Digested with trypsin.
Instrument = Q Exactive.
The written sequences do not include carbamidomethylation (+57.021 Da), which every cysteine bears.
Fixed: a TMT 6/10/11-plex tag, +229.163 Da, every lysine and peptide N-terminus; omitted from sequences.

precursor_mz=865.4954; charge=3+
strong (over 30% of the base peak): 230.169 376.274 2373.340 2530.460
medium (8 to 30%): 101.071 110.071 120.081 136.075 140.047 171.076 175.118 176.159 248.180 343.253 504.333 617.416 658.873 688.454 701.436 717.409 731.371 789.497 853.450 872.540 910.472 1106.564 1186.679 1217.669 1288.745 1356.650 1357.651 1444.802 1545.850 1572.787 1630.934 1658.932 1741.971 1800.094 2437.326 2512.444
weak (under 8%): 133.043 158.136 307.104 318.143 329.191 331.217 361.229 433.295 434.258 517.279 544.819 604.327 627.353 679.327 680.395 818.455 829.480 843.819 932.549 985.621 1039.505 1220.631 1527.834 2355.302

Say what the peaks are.
ion	m/z
Q immonium	101.07
tag ion	230.17
b1	331.22
y1	376.27
y2	504.33
b3	517.28
b6^2	544.82
y3	617.42
b8^2	658.87
y10-18^2	680.40
y4	688.45
b5	731.37
y5	789.50
y6-64	872.54
y12^2	932.55
y7-64	985.62
b7	1217.67
b9	1444.80
b10-18	1527.83
b10	1545.85
a11	1630.93
b11	1658.93
b12-64	1741.97
y12-64	1800.09

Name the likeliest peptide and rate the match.
1. TGEVDKEVQTLM(+15.99)TALQK, 99%

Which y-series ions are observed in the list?
y1, y2, y3, y4, y5 and y12.

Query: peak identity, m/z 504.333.
m/z 504.333, ion y2, the last 2 residues (QK), charge 1+.

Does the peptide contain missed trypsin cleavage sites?
1 left uncut: after K6.